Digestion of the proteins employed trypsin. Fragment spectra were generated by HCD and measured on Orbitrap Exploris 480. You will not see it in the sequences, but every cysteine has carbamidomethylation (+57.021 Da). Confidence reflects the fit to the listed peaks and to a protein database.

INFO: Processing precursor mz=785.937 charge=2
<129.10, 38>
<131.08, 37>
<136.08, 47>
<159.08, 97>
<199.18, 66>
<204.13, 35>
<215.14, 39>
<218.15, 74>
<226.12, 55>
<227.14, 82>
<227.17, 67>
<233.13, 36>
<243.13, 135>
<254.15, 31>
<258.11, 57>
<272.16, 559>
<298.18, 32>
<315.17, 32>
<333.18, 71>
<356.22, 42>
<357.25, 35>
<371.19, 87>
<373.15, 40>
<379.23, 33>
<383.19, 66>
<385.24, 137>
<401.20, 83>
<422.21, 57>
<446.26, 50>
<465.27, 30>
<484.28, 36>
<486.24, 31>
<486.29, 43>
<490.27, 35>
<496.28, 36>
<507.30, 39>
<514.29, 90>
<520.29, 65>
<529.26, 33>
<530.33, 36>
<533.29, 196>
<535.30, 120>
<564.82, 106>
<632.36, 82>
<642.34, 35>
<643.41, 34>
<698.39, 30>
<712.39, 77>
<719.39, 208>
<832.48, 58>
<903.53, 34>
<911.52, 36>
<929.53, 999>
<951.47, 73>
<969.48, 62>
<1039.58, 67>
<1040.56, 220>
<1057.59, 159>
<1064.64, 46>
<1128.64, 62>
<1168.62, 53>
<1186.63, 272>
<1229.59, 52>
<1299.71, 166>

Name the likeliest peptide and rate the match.
SAILEQPISVSIDAK, 0.99

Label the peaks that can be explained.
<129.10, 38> y1-H2O
<131.08, 37> a2
<136.08, 47> n/a
<159.08, 97> b2
<199.18, 66> int(IL-CO)
<204.13, 35> n/a
<215.14, 39> int(LE-CO)
<218.15, 74> y2
<226.12, 55> int(QP)
<227.14, 82> n/a
<227.17, 67> int(IL)
<233.13, 36> n/a
<243.13, 135> int(LE)
<254.15, 31> b3-H2O
<258.11, 57> int(EQ)
<272.16, 559> b3
<298.18, 32> int(PIS)
<315.17, 32> y3-H2O
<333.18, 71> y3
<356.22, 42> int(ILE)
<357.25, 35> a4
<371.19, 87> int(LEQ)
<373.15, 40> n/a
<379.23, 33> n/a
<383.19, 66> n/a
<385.24, 137> b4
<401.20, 83> n/a
<422.21, 57> n/a
<446.26, 50> y4
<465.27, 30> y9^2+
<484.28, 36> int(ILEQ)
<486.24, 31> n/a
<486.29, 43> a5
<490.27, 35> n/a
<496.28, 36> b5-H2O
<507.30, 39> n/a
<514.29, 90> b5
<520.29, 65> y10-H2O^2+
<529.26, 33> n/a
<530.33, 36> n/a
<533.29, 196> y5
<535.30, 120> n/a
<564.82, 106> n/a
<632.36, 82> y6
<642.34, 35> b6
<643.41, 34> n/a
<698.39, 30> y13-NH3^2+
<712.39, 77> n/a
<719.39, 208> y7
<832.48, 58> y8
<903.53, 34> n/a
<911.52, 36> y9-H2O
<929.53, 999> y9
<951.47, 73> n/a
<969.48, 62> n/a
<1039.58, 67> y10-H2O
<1040.56, 220> y10-NH3
<1057.59, 159> y10
<1064.64, 46> n/a
<1128.64, 62> n/a
<1168.62, 53> y11-H2O
<1186.63, 272> y11
<1229.59, 52> n/a
<1299.71, 166> y12

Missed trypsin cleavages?
No missed cleavages.